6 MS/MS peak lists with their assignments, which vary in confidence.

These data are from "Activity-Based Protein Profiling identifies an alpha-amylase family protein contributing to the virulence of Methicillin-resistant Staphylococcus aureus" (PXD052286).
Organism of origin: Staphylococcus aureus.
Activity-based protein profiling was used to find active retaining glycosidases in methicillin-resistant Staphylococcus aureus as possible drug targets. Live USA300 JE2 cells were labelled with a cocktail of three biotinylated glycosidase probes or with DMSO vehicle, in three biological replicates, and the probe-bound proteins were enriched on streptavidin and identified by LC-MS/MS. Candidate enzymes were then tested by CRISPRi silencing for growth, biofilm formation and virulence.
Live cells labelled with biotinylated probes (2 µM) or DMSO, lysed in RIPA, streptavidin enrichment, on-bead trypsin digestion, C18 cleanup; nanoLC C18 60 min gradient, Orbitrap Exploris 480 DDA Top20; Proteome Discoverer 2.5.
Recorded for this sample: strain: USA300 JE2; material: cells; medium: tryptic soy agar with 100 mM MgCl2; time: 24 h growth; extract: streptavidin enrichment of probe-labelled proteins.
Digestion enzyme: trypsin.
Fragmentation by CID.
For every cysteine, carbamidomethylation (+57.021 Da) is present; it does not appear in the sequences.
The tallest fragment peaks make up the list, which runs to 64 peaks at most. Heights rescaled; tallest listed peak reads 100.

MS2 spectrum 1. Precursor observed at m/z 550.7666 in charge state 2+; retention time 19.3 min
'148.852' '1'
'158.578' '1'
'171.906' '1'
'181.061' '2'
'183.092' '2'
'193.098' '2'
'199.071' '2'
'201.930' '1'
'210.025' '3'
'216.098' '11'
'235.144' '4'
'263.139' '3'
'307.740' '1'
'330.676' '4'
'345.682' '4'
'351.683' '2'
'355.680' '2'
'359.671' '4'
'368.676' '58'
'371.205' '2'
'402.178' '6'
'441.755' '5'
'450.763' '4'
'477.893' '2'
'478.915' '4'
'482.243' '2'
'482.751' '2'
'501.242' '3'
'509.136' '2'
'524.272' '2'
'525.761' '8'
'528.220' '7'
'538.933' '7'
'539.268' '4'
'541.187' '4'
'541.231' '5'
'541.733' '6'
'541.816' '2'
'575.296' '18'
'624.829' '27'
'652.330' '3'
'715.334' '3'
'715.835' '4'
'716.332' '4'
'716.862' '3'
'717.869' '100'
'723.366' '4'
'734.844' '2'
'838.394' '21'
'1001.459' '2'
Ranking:
- VYDAQFTEK: 90%
Monoisotopic mass: 1099.5186 Da; Protein match: Putative universal stress protein SAV1710 (SAV1710, Q99TF3); Termini: one end was not made by the enzyme
Explained peaks:
  235.144 a2+
  263.139 b2+
  524.272 y4+
  652.330 y5+
  723.366 y6+
  838.394 y7+
  1001.459 y8+

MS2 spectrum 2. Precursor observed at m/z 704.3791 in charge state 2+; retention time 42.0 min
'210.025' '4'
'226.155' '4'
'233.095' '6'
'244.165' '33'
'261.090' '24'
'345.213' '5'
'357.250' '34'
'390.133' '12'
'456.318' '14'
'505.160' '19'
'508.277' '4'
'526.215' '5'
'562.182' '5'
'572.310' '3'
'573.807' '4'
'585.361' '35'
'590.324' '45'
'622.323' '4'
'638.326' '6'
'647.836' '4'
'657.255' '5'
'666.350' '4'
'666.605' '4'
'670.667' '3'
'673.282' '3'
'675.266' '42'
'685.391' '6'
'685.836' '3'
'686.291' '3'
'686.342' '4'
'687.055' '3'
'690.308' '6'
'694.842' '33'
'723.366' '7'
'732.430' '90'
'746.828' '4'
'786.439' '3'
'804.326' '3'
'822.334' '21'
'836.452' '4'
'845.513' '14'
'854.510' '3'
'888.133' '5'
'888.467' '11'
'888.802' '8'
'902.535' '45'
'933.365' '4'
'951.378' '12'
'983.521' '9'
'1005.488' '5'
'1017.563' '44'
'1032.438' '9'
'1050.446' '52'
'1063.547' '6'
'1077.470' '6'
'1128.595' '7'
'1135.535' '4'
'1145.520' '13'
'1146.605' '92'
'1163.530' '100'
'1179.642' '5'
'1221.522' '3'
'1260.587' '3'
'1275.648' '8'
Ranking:
- DLPVFITNYPTK: 85%
Monoisotopic mass: 1406.7446 Da; Protein match: Asparagine--tRNA ligase (asnS, P67571); Termini: one end was not made by the enzyme
Explained peaks:
  345.213 y3+
  508.277 y4+
  572.310 b5+
  590.324 y10++
  622.323 y5+
  685.391 b6+
  723.366 y6+
  786.439 b7+
  836.452 y7+
  983.521 y8+
  1063.547 b9+
  1179.642 y10+

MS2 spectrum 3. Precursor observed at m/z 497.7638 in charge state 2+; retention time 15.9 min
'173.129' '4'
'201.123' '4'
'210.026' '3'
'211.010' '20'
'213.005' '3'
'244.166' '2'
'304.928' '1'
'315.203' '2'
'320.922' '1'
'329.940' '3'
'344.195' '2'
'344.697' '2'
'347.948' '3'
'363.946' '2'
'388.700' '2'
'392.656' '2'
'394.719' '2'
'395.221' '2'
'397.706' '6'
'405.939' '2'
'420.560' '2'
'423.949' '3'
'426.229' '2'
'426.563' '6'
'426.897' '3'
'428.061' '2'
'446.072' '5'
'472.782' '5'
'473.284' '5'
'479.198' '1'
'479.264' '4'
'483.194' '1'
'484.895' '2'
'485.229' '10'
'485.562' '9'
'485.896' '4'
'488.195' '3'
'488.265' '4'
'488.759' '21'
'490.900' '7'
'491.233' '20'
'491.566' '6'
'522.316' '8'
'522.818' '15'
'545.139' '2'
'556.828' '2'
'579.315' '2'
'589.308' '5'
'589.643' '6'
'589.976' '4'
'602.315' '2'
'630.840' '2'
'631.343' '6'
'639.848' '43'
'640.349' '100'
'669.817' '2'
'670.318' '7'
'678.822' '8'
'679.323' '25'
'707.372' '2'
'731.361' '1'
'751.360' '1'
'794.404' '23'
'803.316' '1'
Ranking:
- SLSQYTAPK: 55%
Explained peaks:
  173.129 a2+
  201.123 b2+
  244.166 y2+
  315.203 y3+
  388.700 y7-H2O++
  397.706 y7++
  488.759 p-H2O++
  579.315 y5+
  707.372 y6+
  751.360 b7+
  794.404 y7+

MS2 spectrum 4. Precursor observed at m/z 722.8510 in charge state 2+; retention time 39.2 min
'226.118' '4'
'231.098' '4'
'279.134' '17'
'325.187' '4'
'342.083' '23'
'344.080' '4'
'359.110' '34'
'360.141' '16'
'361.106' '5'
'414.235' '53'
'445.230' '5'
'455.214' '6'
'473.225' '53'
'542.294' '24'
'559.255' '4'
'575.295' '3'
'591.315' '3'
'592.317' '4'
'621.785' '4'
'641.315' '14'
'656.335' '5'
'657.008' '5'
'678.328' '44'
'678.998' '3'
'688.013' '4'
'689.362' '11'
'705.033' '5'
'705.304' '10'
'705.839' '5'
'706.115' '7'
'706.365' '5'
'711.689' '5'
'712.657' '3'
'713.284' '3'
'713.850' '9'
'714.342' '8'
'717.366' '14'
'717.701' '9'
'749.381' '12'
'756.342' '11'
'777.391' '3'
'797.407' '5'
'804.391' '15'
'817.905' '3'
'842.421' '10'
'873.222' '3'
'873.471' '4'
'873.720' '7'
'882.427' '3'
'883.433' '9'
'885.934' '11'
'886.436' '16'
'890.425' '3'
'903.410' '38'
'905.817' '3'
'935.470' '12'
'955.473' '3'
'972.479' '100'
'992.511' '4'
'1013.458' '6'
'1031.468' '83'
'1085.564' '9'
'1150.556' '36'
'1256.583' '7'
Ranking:
- TEELPADFQPQVA: 99%
Monoisotopic mass: 1443.6882 Da; Protein match: Putative universal stress protein SAV1710 (SAV1710, Q99TF3); Termini: one end was not made by the enzyme
Explained peaks:
  226.118 internal QP
  231.098 b2+
  325.187 internal PQV
  360.141 b3+
  414.235 y4+
  445.230 a4+
  455.214 b4-H2O+
  473.225 b4+
  542.294 y5+
  559.255 internal PADFQ
  641.315 b6+
  689.362 y6+
  713.850 p-H2O++
  714.342 p-NH3++
  756.342 b7+
  804.391 y7+
  903.410 b8+
  972.479 y9+
  1013.458 b9-H2O+
  1031.468 b9+
  1085.564 y10+
  1256.583 b11+

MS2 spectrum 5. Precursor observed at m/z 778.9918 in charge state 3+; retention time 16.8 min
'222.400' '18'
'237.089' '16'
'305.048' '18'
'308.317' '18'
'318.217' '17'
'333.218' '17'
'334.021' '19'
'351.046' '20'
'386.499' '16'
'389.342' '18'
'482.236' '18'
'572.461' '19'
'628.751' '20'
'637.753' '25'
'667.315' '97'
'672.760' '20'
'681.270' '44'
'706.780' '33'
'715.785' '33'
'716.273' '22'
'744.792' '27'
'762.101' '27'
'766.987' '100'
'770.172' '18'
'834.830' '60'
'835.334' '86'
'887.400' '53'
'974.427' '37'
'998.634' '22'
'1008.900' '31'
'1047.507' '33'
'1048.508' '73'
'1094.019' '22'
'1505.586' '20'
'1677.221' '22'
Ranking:
- QSSYGQHGSGSSQ[Ammonia-loss]SSGYGQYGSR: 10%
- QSSYGQ[Ammonia-loss]HGSGSSQSSGYGQYGSR: 10%
- Q[Ammonia-loss]SSYGQHGSGSSQSSGYGQYGSR: 10%
The fragments leave the site open.
Explained peaks (first sequence):
  482.236 y4+
  628.751 b13-H2O++
  637.753 b13++
  667.315 y6+
  672.760 b14-NH3++
  681.270 b14++
  715.785 b15-H2O++
  716.273 b15-NH3++
  834.830 b17++
  835.334 b17++ 13C
  887.400 y8+
  974.427 y9+
  1008.900 b20++
  1505.586 b16+

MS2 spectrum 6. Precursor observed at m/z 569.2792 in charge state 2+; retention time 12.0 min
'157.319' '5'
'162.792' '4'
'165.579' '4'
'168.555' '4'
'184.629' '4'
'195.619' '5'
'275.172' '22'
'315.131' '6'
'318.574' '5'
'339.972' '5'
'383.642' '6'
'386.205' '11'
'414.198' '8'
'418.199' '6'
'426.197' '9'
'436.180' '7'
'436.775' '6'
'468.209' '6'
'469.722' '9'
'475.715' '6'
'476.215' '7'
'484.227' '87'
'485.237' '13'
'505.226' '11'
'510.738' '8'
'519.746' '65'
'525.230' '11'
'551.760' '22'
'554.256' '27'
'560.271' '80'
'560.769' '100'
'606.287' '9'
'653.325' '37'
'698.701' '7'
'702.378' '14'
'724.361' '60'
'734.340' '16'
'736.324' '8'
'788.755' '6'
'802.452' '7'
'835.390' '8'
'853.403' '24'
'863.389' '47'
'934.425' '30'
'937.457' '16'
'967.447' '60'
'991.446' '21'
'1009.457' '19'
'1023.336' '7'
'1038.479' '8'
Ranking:
- VANEAVQEAGK with a sodium ion in place of a proton (+21.982 Da); the site is not settled: 90%
Protein match: Pyruvate carboxylase (pycA, A0A0H3JRU9)
Explained peaks:
  275.172 y3+
  315.131 internal ANE
  386.205 a4+
  414.198 b4+
  418.199 y8-H2O++
  426.197 y4+
  468.209 b5-NH3+
  475.715 y9-NH3++
  476.215 y9-NH3++ 13C
  484.227 y9++
  485.237 b5+
  510.738 y10-H2O++
  519.746 y10++
  554.256 y5+
  560.271 p-H2O++
  560.769 p-NH3++
  653.325 y6+
  724.361 y7+
  835.390 y8-H2O+
  853.403 y8+
  863.389 b8+
  934.425 b9+
  967.447 y9+
  991.446 b10+
  1038.479 y10+